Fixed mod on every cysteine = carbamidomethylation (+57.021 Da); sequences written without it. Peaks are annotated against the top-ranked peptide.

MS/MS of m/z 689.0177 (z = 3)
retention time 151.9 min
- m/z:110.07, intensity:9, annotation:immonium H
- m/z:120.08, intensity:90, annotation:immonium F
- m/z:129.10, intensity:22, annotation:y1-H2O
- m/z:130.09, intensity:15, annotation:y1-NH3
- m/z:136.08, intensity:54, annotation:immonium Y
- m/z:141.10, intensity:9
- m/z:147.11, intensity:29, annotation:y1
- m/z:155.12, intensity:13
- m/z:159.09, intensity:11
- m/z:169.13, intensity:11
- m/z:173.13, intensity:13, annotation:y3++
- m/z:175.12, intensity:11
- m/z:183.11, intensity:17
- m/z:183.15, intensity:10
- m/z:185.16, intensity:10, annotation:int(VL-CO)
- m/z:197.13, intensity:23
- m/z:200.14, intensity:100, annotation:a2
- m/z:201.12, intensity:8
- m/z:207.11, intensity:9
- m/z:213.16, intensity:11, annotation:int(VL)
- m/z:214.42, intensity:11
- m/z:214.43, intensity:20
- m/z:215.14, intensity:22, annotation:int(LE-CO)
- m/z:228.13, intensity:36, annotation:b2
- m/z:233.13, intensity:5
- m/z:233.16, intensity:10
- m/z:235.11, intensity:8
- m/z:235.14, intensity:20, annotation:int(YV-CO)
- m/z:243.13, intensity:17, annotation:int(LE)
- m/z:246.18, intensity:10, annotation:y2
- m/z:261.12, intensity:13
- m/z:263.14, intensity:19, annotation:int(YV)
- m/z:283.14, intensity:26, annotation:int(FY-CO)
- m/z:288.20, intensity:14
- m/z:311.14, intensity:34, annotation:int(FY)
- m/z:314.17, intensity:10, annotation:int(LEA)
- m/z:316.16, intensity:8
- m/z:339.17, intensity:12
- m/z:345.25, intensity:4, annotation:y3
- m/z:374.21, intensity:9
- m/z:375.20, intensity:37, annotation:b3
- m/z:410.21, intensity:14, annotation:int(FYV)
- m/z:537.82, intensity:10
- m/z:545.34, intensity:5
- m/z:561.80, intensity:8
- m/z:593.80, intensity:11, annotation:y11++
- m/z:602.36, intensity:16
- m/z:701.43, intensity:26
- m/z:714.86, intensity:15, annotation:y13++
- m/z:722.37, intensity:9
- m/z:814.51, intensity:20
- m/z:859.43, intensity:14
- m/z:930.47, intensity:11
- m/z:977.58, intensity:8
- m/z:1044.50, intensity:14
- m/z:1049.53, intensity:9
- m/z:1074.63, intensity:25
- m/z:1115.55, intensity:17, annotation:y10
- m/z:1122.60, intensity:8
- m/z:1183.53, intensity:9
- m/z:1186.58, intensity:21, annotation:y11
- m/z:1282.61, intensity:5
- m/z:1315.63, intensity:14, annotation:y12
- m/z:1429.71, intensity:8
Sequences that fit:
#1 NLFYVLEAADAHFNDVVK (confidence 99%)
Modifications: none
Molecular formula: C96H141N23O28
Bonds covered: 9 of 17
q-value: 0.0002

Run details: Sample details: organism: microbial mat metagenome (Epsilon- and Gammaproteobacteria); material: filamentous microbial biofilm; setting: shallow-water marine gas vent, about 3 m depth; extract: total protein, Laemmli buffer and urea, in-gel trypsin digest; method: label-free nanoLC-MS/MS, C18, Q Exactive HF, data-dependent acquisition. The proteins underwent trypsin digestion.